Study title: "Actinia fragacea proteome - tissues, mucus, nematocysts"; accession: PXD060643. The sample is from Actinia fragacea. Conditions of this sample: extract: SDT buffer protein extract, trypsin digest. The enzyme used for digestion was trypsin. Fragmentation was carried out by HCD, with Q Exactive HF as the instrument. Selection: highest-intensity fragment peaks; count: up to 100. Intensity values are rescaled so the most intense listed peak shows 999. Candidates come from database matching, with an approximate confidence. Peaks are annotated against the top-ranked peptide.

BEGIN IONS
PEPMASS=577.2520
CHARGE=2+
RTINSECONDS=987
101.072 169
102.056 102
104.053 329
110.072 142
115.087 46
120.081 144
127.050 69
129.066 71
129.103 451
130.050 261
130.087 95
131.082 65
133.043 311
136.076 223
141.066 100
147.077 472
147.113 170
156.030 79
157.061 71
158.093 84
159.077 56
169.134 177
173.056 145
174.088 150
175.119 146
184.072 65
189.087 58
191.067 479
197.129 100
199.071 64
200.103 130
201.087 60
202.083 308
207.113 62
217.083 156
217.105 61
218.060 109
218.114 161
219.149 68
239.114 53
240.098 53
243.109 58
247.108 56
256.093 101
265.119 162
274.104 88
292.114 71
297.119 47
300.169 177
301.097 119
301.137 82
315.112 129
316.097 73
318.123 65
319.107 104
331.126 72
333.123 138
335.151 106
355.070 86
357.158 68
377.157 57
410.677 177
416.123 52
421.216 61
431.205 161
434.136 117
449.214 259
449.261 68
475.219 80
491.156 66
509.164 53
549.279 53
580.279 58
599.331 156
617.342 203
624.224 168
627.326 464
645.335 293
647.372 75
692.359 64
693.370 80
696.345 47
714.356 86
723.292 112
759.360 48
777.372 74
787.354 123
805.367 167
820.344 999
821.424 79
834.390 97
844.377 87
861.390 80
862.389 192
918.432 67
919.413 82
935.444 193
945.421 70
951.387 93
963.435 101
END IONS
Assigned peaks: 191.07 is y2, 627.33 is b5-H2O, 133.04 is imm C(cam), 645.34 is b5, 449.21 is b3, 136.08 is imm Y, 617.34 is a5, 935.44 is a8, 862.39 is b7, 805.37 is b6, 265.12 is a2, 173.06 is y2-H2O, 787.35 is b6-H2O, 301.10 is int C(cam)GT-H2O, 434.14 is int C(cam)GTD, 319.11 is int C(cam)GT, 102.06 is a1, 963.44 is b8, 834.39 is a7, 274.10 is y3-H2O, 844.38 is b7-H2O, 861.39 is y8, 777.37 is a6, 331.13 is y4-H2O, 292.11 is y3, 945.42 is b8-H2O, 357.16 is int PVC(cam), 491.16 is y5-H2O, 421.22 is a3, 509.16 is y5
Top hit: EYRPVC(cam)GTDG
Est. probability: 0.99
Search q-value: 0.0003; Source protein: Neurogenic locus notch homolog protein 1-like isoform X1 (LOC116305499, A0A6P8IW82); Termini: one end was not made by the enzyme; Residues the ladder does not order: E1-Y2, P4-V5, D9-G10